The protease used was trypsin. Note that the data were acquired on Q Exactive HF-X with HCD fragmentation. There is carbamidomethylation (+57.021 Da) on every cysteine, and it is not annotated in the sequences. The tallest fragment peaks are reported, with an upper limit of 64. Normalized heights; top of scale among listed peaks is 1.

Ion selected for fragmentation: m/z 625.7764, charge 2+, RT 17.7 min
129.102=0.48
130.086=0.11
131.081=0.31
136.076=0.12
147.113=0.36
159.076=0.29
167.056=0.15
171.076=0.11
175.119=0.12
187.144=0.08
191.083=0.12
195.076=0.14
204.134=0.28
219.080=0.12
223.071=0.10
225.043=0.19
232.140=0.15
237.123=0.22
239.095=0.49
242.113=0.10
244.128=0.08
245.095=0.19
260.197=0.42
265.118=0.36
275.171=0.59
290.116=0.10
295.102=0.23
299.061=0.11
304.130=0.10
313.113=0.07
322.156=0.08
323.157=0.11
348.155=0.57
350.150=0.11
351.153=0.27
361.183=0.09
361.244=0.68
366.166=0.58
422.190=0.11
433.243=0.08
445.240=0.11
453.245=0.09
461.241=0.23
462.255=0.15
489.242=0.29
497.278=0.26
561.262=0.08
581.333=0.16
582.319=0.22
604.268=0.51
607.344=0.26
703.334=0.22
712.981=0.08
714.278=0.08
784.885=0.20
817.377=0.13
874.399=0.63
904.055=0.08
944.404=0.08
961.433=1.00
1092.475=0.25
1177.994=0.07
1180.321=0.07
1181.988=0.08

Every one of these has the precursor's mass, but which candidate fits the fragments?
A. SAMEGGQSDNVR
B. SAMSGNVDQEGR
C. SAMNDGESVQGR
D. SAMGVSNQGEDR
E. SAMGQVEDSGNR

B, that is, SAMSGNVDQEGR. b and y ion matches: 5 for A, 12 for B, 6 for C, 6 for D and 5 for E.

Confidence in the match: 99%
Peaks accounted for:
mz,ion
961.433,y9
874.399,y8
604.268,y5
131.081,a2
159.076,b2
489.242,y4
1092.475,y10
703.334,y6
232.140,y2
817.377,y7
175.119,y1
290.116,b3
361.183,y3
944.404,y9-NH3